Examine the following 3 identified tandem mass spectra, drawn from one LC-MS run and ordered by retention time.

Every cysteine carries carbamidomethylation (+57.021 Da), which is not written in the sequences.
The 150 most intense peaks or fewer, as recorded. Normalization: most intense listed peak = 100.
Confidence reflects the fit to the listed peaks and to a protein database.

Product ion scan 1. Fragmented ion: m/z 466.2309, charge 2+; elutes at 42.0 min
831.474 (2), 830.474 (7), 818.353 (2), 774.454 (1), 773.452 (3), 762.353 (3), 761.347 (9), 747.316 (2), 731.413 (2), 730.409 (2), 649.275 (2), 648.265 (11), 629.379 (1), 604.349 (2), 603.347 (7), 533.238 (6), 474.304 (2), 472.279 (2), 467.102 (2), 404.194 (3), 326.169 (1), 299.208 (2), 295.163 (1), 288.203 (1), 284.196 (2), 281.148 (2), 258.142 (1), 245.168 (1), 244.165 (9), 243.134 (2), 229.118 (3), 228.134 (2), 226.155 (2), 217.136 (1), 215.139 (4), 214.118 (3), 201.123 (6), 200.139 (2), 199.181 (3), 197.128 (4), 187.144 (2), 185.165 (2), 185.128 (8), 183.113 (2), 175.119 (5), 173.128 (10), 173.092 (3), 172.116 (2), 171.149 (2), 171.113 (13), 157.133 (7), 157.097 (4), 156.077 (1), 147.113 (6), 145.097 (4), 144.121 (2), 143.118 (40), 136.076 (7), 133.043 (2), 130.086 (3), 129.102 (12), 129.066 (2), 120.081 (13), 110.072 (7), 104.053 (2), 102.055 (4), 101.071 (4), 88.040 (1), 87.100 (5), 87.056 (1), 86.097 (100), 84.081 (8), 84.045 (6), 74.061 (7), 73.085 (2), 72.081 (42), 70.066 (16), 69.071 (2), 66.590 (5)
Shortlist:
  GLLDECPK, probability 99%
Modifications: only the fixed ones; Calculated mass: 930.4481 Da; Mass error: -0.9 ppm; Protein's organism: Giardia intestinalis; Observed mass: 930.447 Da; Residues whose order the peaks leave open: G1-L2
Peaks accounted for:
| m/z | ion |
|---|---|
| 70.066 | imm P |
| 84.045 | imm E-H2O |
| 84.081 | imm K-NH3 |
| 86.097 | imm L/I |
| 87.100 | imm L/I iso1 |
| 88.040 | imm D |
| 102.055 | imm E |
| 129.102 | y1-H2O |
| 130.086 | y1-NH3 |
| 133.043 | imm C(cam) |
| 143.118 | a2 |
| 144.121 | a2 iso1 |
| 147.113 | y1 |
| 171.113 | b2 |
| 172.116 | b2 iso1 |
| 201.123 | LD-CO internal |
| 226.155 | y2-H2O |
| 229.118 | LD internal |
| 244.165 | y2 |
| 245.168 | y2 iso1 |
| 284.196 | b3 |
| 404.194 | y3 |
| 533.238 | y4 |
| 648.265 | y5 |
| 761.347 | y6 |
| 762.353 | y6 iso1 |
Likely also present: VGGIETVVR, 2+, precursor 465.27. Ions: b2 157.097, y1 175.119, b3 214.118, y4 474.304, y5 603.347, y7 773.452, y8 830.474

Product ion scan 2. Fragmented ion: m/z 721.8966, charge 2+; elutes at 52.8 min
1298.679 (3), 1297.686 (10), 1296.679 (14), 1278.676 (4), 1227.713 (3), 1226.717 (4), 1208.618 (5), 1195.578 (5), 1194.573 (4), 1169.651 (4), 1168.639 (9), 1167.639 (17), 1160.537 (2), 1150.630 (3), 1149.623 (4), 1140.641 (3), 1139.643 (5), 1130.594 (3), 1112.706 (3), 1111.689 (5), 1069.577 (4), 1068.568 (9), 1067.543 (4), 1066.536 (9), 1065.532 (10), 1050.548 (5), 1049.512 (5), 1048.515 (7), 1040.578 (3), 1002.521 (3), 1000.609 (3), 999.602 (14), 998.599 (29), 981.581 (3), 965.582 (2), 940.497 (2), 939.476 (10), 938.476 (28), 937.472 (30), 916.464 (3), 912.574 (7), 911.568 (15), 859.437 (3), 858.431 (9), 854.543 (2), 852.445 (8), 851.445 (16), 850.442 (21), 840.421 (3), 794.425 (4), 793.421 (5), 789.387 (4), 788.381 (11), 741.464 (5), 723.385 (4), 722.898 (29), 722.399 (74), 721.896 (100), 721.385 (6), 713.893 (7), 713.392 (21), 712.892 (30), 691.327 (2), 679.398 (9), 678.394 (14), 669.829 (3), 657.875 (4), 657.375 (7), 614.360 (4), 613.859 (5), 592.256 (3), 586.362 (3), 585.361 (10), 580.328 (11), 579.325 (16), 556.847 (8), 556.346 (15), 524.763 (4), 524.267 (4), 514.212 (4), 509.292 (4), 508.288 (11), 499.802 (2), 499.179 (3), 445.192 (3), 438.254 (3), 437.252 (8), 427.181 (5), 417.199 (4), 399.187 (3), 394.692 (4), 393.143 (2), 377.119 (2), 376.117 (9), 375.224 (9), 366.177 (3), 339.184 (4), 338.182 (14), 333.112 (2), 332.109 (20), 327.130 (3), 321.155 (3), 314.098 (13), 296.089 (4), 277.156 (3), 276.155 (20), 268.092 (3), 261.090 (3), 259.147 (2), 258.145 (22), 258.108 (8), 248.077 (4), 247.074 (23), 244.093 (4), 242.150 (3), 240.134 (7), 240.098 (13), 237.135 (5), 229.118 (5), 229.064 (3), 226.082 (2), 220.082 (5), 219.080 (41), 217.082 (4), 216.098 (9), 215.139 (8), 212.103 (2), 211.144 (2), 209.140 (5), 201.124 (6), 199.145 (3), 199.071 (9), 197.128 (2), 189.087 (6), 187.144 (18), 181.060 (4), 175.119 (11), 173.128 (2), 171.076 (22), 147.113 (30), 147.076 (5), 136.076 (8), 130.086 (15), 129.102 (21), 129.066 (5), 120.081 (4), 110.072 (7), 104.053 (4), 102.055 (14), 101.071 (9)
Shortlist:
  ESDLSGLRPIVEK, probability 99%
Modifications: none; Calculated mass: 1441.7777 Da; Mass error: +0.7 ppm; Observed mass: 1441.779 Da; Residues whose order the peaks leave open: P9-I10
Peaks accounted for:
| m/z | ion |
|---|---|
| 102.055 | a1 |
| 129.102 | y1-H2O |
| 130.086 | y1-NH3 |
| 147.113 | y1 |
| 173.128 | LS-CO internal |
| 189.087 | a2 |
| 199.071 | b2-H2O |
| 201.124 | LS internal |
| 211.144 | PI internal |
| 217.082 | b2 |
| 229.118 | DL internal |
| 258.145 | y2-H2O |
| 259.147 | y2-H2O iso1 |
| 276.155 | y2 |
| 277.156 | y2 iso1 |
| 314.098 | b3-H2O |
| 332.109 | b3 |
| 333.112 | b3 iso1 |
| 375.224 | y3 |
| 417.199 | a4 |
| 427.181 | b4-H2O |
| 445.192 | b4 |
| 499.802 | y9++ |
| 514.212 | b5-H2O |
| 556.346 | y10++ |
| 556.847 | y10++ iso1 |
| 585.361 | y5 |
| 586.362 | y5 iso1 |
| 613.859 | y11++ |
| 614.360 | y11++ iso1 |
| 657.375 | y12++ |
| 657.875 | y12++ iso1 |
| 712.892 | p-H2O++ |
| 713.392 | p-H2O++ iso1 |
| 713.893 | p-H2O++ iso2 |
| 721.896 | p++ |
| 722.399 | p++ iso1 |
| 722.898 | p++ iso2 |
| 741.464 | y6 |
| 840.421 | b8-H2O |
| 854.543 | y7 |
| 858.431 | b8 |
| 859.437 | b8 iso1 |
| 911.568 | y8 |
| 912.574 | y8 iso1 |
| 937.472 | b9-H2O |
| 938.476 | b9-H2O iso1 |
| 939.476 | b9-H2O iso2 |
| 981.581 | y9-NH3 |
| 998.599 | y9 |
| 999.602 | y9 iso1 |
| 1000.609 | y9 iso2 |
| 1040.578 | a10 |
| 1050.548 | b10-H2O |
| 1068.568 | b10 |
| 1069.577 | b10 iso1 |
| 1111.689 | y10 |
| 1139.643 | a11 |
| 1140.641 | a11 iso1 |
| 1149.623 | b11-H2O |
| 1150.630 | b11-H2O iso1 |
| 1167.639 | b11 |
| 1168.639 | b11 iso1 |
| 1169.651 | b11 iso2 |
| 1226.717 | y11 |
| 1227.713 | y11 iso1 |
| 1278.676 | b12-H2O |
| 1296.679 | b12 |
| 1297.686 | b12 iso1 |
| 1298.679 | b12 iso2 |

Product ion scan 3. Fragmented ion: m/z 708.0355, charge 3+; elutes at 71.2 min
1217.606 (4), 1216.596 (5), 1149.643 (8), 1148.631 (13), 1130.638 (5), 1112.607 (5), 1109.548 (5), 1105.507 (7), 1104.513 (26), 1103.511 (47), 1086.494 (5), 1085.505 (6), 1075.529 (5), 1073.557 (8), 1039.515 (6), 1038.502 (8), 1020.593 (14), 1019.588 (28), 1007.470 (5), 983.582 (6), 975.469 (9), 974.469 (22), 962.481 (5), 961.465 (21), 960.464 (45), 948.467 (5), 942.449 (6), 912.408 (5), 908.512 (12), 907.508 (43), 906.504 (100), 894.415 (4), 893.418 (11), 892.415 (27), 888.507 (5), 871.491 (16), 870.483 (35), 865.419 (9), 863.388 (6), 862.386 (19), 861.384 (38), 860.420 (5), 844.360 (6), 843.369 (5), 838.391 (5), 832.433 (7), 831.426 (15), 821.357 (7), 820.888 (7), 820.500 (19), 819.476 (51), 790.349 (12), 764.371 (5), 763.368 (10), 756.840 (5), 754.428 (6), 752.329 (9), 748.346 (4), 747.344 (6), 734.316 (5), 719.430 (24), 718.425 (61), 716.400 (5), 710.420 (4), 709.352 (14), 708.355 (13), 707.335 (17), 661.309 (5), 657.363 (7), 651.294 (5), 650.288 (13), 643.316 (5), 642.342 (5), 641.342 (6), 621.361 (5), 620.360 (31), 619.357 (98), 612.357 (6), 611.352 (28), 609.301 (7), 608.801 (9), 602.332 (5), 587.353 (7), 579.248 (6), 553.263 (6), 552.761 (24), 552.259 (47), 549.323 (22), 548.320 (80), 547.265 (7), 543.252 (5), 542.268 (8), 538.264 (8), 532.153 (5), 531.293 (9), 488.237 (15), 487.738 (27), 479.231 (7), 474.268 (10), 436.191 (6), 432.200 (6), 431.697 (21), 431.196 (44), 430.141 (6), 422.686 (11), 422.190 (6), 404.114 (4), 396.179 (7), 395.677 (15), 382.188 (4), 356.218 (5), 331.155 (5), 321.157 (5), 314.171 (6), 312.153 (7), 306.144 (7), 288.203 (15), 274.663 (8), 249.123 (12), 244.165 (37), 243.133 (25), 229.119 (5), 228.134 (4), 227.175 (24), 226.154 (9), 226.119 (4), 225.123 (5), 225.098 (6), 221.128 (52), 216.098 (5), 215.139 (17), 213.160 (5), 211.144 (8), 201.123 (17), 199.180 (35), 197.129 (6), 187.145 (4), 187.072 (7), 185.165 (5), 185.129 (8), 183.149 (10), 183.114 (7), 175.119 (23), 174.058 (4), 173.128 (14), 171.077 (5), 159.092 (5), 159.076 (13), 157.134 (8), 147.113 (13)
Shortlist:
  NPHSPQEALEISTVAPIYR, probability 99%
Modifications: none; Calculated mass: 2121.0855 Da; Mass error: -0.4 ppm; Protein's organism: Giardia intestinalis; Observed mass: 2121.085 Da; Residues whose order the peaks leave open: N1-S4, P5-Q6, P16-Y18
Peaks accounted for:
| m/z | ion |
|---|---|
| 157.134 | AL-CO internal |
| 173.128 | IS-CO internal |
| 175.119 | y1 |
| 183.114 | IS-H2O internal |
| 183.149 | PI-CO internal |
| 185.129 | AL internal |
| 201.123 | IS internal |
| 211.144 | PI internal |
| 215.139 | LE-CO internal |
| 225.098 | HS internal |
| 225.123 | LE-H2O internal |
| 226.119 | PQ internal |
| 243.133 | LE internal |
| 274.663 | y4++ |
| 314.171 | EAL internal |
| 321.157 | y2-NH3 |
| 331.155 | b6++ |
| 356.218 | LEI internal |
| 395.677 | b7++ |
| 396.179 | b7++ iso1 |
| 422.190 | b8-H2O++ |
| 422.686 | b8-NH3++ |
| 431.196 | b8++ |
| 431.697 | b8++ iso1 |
| 432.200 | b8++ iso2 |
| 436.191 | b4 |
| 487.738 | b9++ |
| 488.237 | b9++ iso1 |
| 531.293 | y4-NH3 |
| 543.252 | b10-H2O++ |
| 547.265 | PHSPQ internal |
| 548.320 | y4 |
| 549.323 | y4 iso1 |
| 552.259 | b10++ |
| 552.761 | b10++ iso1 |
| 553.263 | b10++ iso2 |
| 602.332 | y5-NH3 |
| 608.801 | b11++ |
| 609.301 | b11++ iso1 |
| 619.357 | y5 |
| 620.360 | y5 iso1 |
| 621.361 | y5 iso2 |
| 643.316 | b12-H2O++ |
| 661.309 | b6 |
| 718.425 | y6 |
| 719.430 | y6 iso1 |
| 790.349 | b7 |
| 819.476 | y7 |
| 843.369 | b8-H2O |
| 844.360 | b8-NH3 |
| 861.384 | b8 |
| 862.386 | b8 iso1 |
| 863.388 | b8 iso2 |
| 906.504 | y8 |
| 907.508 | y8 iso1 |
| 908.512 | y8 iso2 |
| 974.469 | b9 |
| 975.469 | b9 iso1 |
| 1019.588 | y9 |
| 1020.593 | y9 iso1 |
| 1085.505 | b10-H2O |
| 1086.494 | b10-NH3 |
| 1103.511 | b10 |
| 1104.513 | b10 iso1 |
| 1148.631 | y10 |
| 1149.643 | y10 iso1 |
| 1216.596 | b11 |
| 1217.606 | b11 iso1 |

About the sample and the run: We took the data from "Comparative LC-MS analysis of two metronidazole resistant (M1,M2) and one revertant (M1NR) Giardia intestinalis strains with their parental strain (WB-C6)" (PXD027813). Sampled organism(s): Giardia lamblia ATCC 50803. Proteomic comparison of two UV-mutagenesis-derived, in vitro selected metronidazole-resistant Giardia intestinalis lines (M1, M2) and a spontaneous sensitive revertant (M1NR) with their parental line WB-C6, to find changes underlying metronidazole resistance. Four replicates per line were grown without metronidazole; M1 was also grown with 20 µM metronidazole. Sample conditions: material: trophozoite cells; medium: TYI-S-33; strain: WB-C6; genotype: parental, metronidazole sensitive. Cleaved with trypsin. Acquisition: HCD on Q Exactive Plus.